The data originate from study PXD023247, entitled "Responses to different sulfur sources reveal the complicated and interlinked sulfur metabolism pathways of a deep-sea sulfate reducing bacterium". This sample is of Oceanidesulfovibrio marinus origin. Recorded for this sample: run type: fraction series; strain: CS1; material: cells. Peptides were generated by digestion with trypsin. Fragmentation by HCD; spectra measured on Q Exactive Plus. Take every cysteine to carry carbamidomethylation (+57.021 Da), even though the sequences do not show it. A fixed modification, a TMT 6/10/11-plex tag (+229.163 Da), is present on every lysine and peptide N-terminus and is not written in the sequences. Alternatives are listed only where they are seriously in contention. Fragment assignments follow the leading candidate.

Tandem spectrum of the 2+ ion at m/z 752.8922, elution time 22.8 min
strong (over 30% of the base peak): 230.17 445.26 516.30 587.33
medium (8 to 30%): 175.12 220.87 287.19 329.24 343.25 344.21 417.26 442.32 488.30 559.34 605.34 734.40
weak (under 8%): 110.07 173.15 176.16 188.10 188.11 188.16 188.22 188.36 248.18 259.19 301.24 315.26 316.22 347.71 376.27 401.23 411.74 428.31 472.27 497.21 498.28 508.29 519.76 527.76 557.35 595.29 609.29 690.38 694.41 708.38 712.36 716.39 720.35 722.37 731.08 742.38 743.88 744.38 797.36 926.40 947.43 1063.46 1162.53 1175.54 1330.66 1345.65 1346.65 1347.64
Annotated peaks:
110.07 immonium H
175.12 y1
230.17 intact tag
315.26 a1
343.25 b1
442.32 b2
508.29 y4
527.76 b7²⁺
609.29 b8²⁺
743.88 p-H2O²⁺
744.38 p-NH3²⁺
797.36 y6
926.40 y7
1063.46 y8
1162.53 y9
1330.66 b9
Best hit: LVHECEGYLR, probable
Modified residues: only the fixed ones; Formula: C63[13C]4H106N17[15N]O19S; Monoisotopic mass: 1503.7707 Da; Mass error: -0.6 ppm; From protein: Uncharacterized protein (DQK91_04265, A0A6P1ZNH6); Protein's organism: Oceanidesulfovibrio marinus; Observed mass: 1503.770 Da; Residues whose order the peaks leave open: C5-E6